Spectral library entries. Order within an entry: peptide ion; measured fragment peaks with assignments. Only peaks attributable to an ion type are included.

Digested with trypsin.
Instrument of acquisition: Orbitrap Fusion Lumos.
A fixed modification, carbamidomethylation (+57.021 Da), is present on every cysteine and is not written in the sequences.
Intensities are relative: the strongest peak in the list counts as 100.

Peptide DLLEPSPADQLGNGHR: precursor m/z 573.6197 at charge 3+
201.123 59 a2
229.118 32 b2
540.263 25 y5
653.347 11 y6
781.405 16 y7
896.436 17 y8
1064.522 100 y10
1151.554 25 y11
1248.603 28 y12
1359.646 10 y13-H2O
ID confidence: near certain

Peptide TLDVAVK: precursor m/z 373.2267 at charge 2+
129.102 11 y1-H2O
130.086 9 y1-NH3
143.118 10 VA-CO internal
147.113 25 y1
171.113 4 VA internal
187.109 11 DV-CO internal
187.144 100 a2
197.128 1 b2-H2O
215.102 23 DV internal
215.138 6 b2
228.170 2 y2-H2O
229.118 2 LD internal
246.181 18 y2
286.139 45 DVA internal
317.218 16 y3
328.186 6 LDV internal
330.165 3 b3
385.208 4 DVAV internal
399.222 6 LDVA internal
416.286 12 y4
514.287 1 y5-NH3
531.313 34 y5
644.396 8 y6
ID confidence: near certain